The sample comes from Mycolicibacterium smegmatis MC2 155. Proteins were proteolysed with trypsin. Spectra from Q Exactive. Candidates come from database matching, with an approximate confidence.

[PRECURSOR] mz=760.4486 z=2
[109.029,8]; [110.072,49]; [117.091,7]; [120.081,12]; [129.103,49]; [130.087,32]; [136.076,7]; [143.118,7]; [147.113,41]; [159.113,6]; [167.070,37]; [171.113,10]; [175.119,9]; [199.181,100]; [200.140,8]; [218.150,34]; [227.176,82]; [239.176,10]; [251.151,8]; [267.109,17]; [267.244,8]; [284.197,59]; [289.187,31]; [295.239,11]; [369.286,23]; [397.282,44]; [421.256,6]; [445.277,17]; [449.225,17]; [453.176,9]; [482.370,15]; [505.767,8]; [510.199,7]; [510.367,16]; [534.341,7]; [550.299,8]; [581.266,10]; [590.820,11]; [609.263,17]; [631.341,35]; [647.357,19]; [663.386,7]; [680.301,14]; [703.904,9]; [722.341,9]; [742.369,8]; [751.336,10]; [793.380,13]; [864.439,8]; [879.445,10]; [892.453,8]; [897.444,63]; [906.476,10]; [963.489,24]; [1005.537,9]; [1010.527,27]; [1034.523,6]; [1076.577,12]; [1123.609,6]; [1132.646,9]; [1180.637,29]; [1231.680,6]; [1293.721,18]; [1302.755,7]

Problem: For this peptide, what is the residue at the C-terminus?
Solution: Lysine, K.

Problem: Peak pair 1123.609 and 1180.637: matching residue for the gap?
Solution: Difference 57.028, in line with glycine (G) (residue mass 57.021).

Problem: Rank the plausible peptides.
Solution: ILLGLIHEGEGVAAK
Posterior probability: 99%

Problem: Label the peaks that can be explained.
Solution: a2 = 199.181 | b2 = 227.176 | y9 = 897.444 | int. LLG = 284.197 | y1-H2O = 129.103 | Imm-H = 110.072 | b4 = 397.282 | y1 = 147.113 | y7 = 631.341 | y2 = 218.150 | y1-NH3 = 130.087 | y3 = 289.187 | y12 = 1180.637 | y10 = 1010.527 | a4 = 369.286 | y13 2+ = 647.357 | y13 = 1293.721 | int. HE = 267.109 | y5 = 445.277 | y9 2+ = 449.225 | b5 = 510.367 | a5 = 482.370 | y12 2+ = 590.820 | int. LG = 171.113 | y14 2+ = 703.904 | int. HEGE = 453.176 | b11 = 1132.646 | y8-H2O = 742.369 | int. IH = 251.151 | y10 2+ = 505.767 | y2-H2O = 200.140 | int. LG-CO = 143.118 | y11 = 1123.609 | int. GLIH = 421.256